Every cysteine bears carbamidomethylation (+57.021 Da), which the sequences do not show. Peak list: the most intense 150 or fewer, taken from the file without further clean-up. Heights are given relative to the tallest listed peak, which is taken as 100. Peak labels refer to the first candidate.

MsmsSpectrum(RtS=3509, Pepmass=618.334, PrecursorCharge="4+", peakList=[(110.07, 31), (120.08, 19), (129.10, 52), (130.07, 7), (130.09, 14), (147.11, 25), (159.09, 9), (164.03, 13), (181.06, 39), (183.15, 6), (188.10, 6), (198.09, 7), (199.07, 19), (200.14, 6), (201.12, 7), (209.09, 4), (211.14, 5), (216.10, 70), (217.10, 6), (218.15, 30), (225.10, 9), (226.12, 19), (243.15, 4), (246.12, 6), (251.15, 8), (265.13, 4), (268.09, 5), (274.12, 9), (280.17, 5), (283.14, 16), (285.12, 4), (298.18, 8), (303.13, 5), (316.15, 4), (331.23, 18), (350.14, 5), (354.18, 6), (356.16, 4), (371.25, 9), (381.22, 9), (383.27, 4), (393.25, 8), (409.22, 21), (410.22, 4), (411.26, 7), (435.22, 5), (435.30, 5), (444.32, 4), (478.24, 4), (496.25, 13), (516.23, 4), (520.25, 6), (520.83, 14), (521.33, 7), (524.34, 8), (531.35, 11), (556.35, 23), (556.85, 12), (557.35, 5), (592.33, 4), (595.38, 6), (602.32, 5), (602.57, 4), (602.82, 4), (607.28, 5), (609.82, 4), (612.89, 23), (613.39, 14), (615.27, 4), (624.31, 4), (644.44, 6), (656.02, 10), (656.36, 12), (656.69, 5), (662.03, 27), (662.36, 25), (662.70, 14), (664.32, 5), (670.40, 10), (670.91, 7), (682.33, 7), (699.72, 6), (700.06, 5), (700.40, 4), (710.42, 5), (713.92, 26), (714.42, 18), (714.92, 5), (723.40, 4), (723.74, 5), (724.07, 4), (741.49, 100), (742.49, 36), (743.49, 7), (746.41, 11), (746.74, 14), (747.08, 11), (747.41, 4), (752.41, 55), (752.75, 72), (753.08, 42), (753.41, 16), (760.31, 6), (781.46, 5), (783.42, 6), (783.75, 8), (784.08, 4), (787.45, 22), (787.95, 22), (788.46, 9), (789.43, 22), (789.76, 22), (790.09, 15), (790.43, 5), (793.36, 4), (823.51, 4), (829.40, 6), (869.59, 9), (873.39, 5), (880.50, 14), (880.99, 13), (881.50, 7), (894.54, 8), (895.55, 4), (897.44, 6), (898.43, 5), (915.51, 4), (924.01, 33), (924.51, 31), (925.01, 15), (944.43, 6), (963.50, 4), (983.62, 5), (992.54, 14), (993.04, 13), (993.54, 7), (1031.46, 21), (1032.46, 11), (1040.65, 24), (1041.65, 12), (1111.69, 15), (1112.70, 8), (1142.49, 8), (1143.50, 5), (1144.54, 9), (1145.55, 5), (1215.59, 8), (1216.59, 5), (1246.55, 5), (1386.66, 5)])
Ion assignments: 147.11 = y1 +K, 218.15 = y2 +A, 331.23 = y3 +L, 444.32 = y4 +I, 531.35 = y5 +S, 644.44 = y6 +L, 741.49 = y7 +P, 371.25 = y7 2+, 869.59 = y8 +K, 435.30 = y8 2+, 1040.65 = y10 +GN, 520.83 = y10 2+, 1111.69 = y11 +A, 556.35 = y11 2+, 612.89 = y12 2+ +L, 670.40 = y13 2+ +D, 713.92 = y14 2+ +S, 787.45 = y15 2+ +F, 880.50 = y16 2+ +W, 924.01 = y17 2+ +S, 992.54 = y18 2+ +H, 662.03 = y18 3+, 699.72 = y19 3+ +I, 723.40 = y20 3+ +A, 752.41 = y21 3+ +S, 216.10 = b2 +SQ, 303.13 = b3 +S, 624.31 = b6 +AIH, 1246.55 = b11, 129.10 = y1-H2O, 130.09 = y1-NH3, 200.14 = y2-H2O, 201.12 = y2-NH3, 198.09 = b2-H2O, 199.07 = b2-NH3, 285.12 = b3-H2O, 356.16 = b4-H2O, 607.28 = b6-NH3, 615.27 = b11-NH3 2+, 188.10 = a2, 183.15 = int. PL-CO, 211.14 = int. PL, 225.10 = int. HS, 243.15 = int. NK, 246.12 = int. SW-CO, 251.15 = int. IH, 274.12 = int. SW, 280.17 = int. PLS-H2O, 298.18 = int. PLS, 316.15 = int. SDL, 350.14 = int. FSD, 409.22 = int. SAIH, 411.26 = int. PLSI, 524.34 = int. PLSIL, 595.38 = int. PLSILA, 110.07 = imm(H), 120.08 = imm(F), 159.09 = imm(W), 217.10 = b2 13C, 410.22 = int. SAIH 13C, 521.33 = y10 2+ 13C, 556.85 = y11 2+ 13C, 557.35 = y11 2+ 13C2, 613.39 = y12 2+ 13C, 662.36 = y18 3+ 13C, 662.70 = y18 3+ 13C2, 670.91 = y13 2+ 13C, 700.06 = y19 3+ 13C, 714.42 = y14 2+ 13C, 714.92 = y14 2+ 13C2, 723.74 = y20 3+ 13C, 724.07 = y20 3+ 13C2, 742.49 = y7 13C, 743.49 = y7 13C2, 752.75 = y21 3+ 13C, 753.08 = y21 3+ 13C2, 753.41 = y21 3+ 13C3, 787.95 = y15 2+ 13C, 788.46 = y15 2+ 13C2, 924.51 = y17 2+ 13C, 925.01 = y17 2+ 13C2, 993.04 = y18 2+ 13C, 993.54 = y18 2+ 13C2, 1041.65 = y10 13C, 1112.70 = y11 13C
Top candidate: SQSAIHSWFSDLAGNKPLSILAK
Est. probability: 0.99
Monoisotopic mass: 2469.3016 Da
Protein: Mediator of RNA polymerase II transcription subunit 12-like protein (MED12L, Q86YW9)
Residues: 109-131
Observed mass: 2469.307 Da

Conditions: The sample material stems from Homo sapiens. The protein sample was treated with trypsin for digestion. MS2 fragmentation method: HCD.